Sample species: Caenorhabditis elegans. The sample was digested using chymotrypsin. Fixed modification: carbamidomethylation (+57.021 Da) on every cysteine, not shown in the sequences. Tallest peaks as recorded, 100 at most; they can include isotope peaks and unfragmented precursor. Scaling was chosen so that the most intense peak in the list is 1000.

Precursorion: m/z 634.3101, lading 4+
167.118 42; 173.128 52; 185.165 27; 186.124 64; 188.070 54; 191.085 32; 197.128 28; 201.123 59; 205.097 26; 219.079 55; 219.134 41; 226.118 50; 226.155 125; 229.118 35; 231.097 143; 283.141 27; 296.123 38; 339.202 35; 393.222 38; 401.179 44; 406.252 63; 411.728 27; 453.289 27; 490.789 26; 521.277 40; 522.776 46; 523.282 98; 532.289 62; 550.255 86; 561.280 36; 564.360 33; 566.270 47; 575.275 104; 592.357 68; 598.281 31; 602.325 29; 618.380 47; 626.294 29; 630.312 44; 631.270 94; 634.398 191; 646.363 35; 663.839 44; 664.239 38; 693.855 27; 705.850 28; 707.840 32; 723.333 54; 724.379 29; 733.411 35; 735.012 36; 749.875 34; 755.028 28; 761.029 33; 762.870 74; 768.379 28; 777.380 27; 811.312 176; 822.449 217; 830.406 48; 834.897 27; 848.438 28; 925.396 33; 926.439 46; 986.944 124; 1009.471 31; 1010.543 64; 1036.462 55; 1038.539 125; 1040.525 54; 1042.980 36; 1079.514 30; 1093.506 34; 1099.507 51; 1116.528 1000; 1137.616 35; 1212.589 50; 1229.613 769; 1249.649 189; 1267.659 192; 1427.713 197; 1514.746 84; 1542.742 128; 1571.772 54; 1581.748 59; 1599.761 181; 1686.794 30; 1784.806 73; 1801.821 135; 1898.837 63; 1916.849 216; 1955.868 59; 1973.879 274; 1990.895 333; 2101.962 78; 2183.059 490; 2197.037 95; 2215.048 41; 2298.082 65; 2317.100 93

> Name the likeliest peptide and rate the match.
{"RDETETRIDLPESGSDDGKITVT": 0.99}

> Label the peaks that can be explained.
1116.528 -> b9+ | 1229.613 -> b10+ | 1973.879 -> b18+ | 1916.849 -> b17+ | 1599.761 -> b14+ | 231.097 -> internal-ET | 1801.821 -> b16+ | 1542.742 -> b13+ | 2197.037 -> b20-H2O+ | 631.270 -> b5+ | 550.255 -> b9-NH3++ | 1514.746 -> a13+ | 2101.962 -> b19+ | 762.870 -> b13-H2O++ | 1784.806 -> b16-NH3+ | 2298.082 -> b21-H2O+ | 186.124 -> internal-GK | 1898.837 -> b17-H2O+ | 1581.748 -> b14-H2O+ | 201.123 -> y2-H2O+ | 1955.868 -> b18-H2O+ | 1571.772 -> a14+ | 1099.507 -> b9-NH3+ | 1212.589 -> b10-NH3+ | 618.380 -> y6+ | 663.839 -> b11++ | 401.179 -> b3+ | 219.134 -> y2+ | 2215.048 -> b20+ | 1042.980 -> b19-NH3++ | 229.118 -> internal-ID | 733.411 -> y7+ | 1079.514 -> y11+ | 1686.794 -> b15+ | 848.438 -> y8+ | 834.897 -> b15-H2O++

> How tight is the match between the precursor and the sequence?
With a calculated m/z of 634.3109, the error comes to -1.2 ppm.

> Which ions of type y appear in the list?
y2, y6, y7, y8 and y11.